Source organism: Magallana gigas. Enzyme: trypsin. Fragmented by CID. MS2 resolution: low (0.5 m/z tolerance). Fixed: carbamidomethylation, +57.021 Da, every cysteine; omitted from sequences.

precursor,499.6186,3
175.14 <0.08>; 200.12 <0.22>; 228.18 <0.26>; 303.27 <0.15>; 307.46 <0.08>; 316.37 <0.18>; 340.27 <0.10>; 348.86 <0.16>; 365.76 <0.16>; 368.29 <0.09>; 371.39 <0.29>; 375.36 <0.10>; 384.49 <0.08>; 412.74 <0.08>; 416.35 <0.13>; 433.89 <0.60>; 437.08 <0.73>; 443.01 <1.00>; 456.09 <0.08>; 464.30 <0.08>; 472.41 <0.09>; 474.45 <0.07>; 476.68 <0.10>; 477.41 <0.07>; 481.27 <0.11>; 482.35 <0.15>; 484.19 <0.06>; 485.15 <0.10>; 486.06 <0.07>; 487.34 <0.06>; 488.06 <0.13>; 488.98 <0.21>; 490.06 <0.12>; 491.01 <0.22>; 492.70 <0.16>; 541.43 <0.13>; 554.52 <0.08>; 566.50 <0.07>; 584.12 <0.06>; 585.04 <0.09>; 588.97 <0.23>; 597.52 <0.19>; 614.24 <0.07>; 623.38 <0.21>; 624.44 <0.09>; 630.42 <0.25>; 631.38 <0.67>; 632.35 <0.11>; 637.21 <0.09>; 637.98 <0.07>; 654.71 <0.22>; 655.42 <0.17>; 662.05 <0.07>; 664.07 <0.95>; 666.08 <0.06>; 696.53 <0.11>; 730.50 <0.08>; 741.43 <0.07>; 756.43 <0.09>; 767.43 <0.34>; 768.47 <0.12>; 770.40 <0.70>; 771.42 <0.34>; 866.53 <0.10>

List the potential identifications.
VAPLTDGLVQSLQR 99%

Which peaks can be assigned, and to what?
175.14 → y1
303.27 → y2
316.37 → y5 2+
365.76 → y6 2+
375.36 → b8-H2O 2+
384.49 → b8 2+
416.35 → y3
433.89 → b9 2+
464.30 → b5-H2O
482.35 → b5
488.98 → b10-H2O 2+
541.43 → b11 2+
588.97 → b12-H2O 2+
631.38 → y5
632.35 → y5 iso1
662.05 → b13 2+
664.07 → y12 2+
730.50 → y6
767.43 → b8
768.47 → b8 iso1
866.53 → b9